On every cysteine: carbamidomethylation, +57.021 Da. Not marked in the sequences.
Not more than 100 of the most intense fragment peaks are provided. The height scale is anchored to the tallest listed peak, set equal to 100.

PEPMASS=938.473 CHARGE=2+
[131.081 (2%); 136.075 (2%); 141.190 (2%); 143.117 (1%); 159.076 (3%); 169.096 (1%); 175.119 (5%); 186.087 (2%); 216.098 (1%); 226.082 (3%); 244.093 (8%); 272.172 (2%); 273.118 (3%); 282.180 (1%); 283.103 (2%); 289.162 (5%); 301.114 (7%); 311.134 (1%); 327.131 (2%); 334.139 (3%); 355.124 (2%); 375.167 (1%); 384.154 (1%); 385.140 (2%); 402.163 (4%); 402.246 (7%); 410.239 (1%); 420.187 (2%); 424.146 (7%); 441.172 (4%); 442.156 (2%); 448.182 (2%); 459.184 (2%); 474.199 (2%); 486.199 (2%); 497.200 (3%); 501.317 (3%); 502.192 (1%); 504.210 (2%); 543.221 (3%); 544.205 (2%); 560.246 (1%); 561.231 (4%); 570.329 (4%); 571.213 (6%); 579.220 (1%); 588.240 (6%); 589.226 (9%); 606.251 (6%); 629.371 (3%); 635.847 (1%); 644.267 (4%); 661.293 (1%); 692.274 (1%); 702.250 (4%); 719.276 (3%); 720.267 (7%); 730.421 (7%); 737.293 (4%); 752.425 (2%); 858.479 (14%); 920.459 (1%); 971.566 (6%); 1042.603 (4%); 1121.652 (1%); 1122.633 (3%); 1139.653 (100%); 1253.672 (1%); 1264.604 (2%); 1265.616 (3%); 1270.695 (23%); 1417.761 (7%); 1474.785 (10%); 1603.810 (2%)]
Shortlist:
#1 SANEGFMPAIQTQVLNR	99%
Modifications: none
Elemental formula: C80H130N24O26S
Share of listed intensity explained: 81%
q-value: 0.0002
Order taken from the database: S1-A2
Fragment ions: {"131.081": "a2", "159.076": "b2", "169.096": "internal-PA", "175.119": "y1", "186.087": "internal-AN", "216.098": "internal-NE-28", "226.082": "internal-NE-18", "244.093": "internal-NE", "273.118": "b3", "282.180": "internal-PAI", "283.103": "internal-NEG-18", "289.162": "y2", "301.114": "internal-NEG", "334.139": "internal-EGF", "384.154": "b4-18", "385.140": "b4-17", "402.163": "b4", "402.246": "y3", "410.239": "internal-PAIQ", "441.172": "b5-18", "442.156": "b5-17", "448.182": "internal-NEGF", "459.184": "b5", "501.317": "y4", "570.329": "y10(2+)", "588.240": "b6-18", "589.226": "b6-17", "606.251": "b6", "629.371": "y5", "635.847": "y11(2+)", "719.276": "b7-18", "720.267": "b7-17", "730.421": "y6", "737.293": "b7", "858.479": "y7", "971.566": "y8", "1042.603": "y9", "1121.652": "y10-18", "1122.633": "y10-17", "1139.653": "y10", "1253.672": "y11-17", "1270.695": "y11", "1417.761": "y12", "1474.785": "y13", "1603.810": "y14"}

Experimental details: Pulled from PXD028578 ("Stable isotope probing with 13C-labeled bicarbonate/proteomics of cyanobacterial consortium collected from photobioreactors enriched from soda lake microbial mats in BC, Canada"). Species: Phormidium sp. OSCR. Cell pellets lysed in SDT buffer with bead beating and heating; FASP tryptic digestion; nanoLC on 50 cm PepMap C18 column, 260 min gradient, Q Exactive Plus Orbitrap; 13C/12C of peptides by Calis-p. Conditions of this sample: material: cell pellet; treatment: 13C-bicarbonate (2% 13C); setting: stirred photobioreactor, 16:8 h light:dark. The protease used was trypsin. The peptide ions were fragmented by HCD.